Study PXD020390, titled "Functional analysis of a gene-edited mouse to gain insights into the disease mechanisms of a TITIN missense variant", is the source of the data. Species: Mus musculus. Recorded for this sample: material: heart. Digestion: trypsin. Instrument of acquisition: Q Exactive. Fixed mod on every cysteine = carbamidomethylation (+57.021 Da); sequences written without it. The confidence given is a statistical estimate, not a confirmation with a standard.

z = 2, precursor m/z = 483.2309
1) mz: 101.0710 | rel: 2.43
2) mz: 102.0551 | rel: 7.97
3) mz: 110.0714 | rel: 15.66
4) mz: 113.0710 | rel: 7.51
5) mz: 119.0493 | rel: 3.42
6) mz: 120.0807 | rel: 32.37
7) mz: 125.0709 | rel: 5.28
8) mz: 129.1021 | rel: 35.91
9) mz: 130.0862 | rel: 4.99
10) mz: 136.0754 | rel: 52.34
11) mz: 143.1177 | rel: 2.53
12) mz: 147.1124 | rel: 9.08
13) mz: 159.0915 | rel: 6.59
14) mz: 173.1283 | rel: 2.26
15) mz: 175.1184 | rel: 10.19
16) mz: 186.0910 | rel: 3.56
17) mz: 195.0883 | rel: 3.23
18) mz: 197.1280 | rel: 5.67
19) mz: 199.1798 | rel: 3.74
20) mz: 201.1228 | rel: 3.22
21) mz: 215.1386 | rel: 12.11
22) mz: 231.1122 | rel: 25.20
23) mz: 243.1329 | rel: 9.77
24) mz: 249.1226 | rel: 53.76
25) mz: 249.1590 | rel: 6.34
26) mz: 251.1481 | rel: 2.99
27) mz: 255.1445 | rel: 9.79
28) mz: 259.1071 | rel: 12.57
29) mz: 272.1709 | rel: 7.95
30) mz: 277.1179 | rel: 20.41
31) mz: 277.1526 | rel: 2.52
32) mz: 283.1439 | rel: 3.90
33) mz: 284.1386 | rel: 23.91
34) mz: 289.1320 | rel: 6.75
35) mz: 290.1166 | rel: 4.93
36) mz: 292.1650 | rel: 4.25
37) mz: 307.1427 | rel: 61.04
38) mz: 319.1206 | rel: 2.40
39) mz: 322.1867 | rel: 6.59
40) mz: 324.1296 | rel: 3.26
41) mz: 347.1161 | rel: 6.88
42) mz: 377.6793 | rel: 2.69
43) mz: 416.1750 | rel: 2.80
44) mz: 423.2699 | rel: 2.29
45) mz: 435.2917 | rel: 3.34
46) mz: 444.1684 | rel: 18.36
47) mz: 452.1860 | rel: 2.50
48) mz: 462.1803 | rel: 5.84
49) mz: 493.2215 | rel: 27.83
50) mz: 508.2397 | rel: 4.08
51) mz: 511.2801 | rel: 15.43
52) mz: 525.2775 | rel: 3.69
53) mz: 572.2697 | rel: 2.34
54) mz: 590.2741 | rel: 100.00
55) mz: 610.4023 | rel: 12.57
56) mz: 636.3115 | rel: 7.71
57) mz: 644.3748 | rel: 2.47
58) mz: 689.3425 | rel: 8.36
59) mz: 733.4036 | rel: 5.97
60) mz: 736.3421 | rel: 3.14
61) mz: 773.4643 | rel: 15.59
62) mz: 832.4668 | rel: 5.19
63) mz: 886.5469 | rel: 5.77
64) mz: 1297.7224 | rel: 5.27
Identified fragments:
y1 147.1124
y2 307.1427
y3 493.2215
y4 590.2741
y5 689.3425
b2 277.1179
y1-H2O 129.1021
y1-NH3 130.0862
y2-H2O 289.1320
y2-NH3 290.1166
b2-H2O 259.1071
a1 102.0551
a2 249.1226
internal VP 197.1280
internal PW 284.1386
internal WC-CO 319.1206
internal WC 347.1161
internal PWC 444.1684
imm. F 120.0807
imm. W 159.0915
Sequence: EFVPWCK
Certainty: high
Modifications: only the fixed ones | Elemental formula: C46H64N10O11S | Monoisotopic mass: 964.4477 Da | Matched intensity: 59% | Bonds covered: 5 of 6 | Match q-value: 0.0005 | Protein match: Coenzyme Q-binding protein COQ10 homolog B, mitochondrial (Coq10a, E9Q3H6) | Position in protein: 124-130 | Taxon: Mus musculus | Neutral mass: 964.447 Da | Stretches of unproven order: E1-F2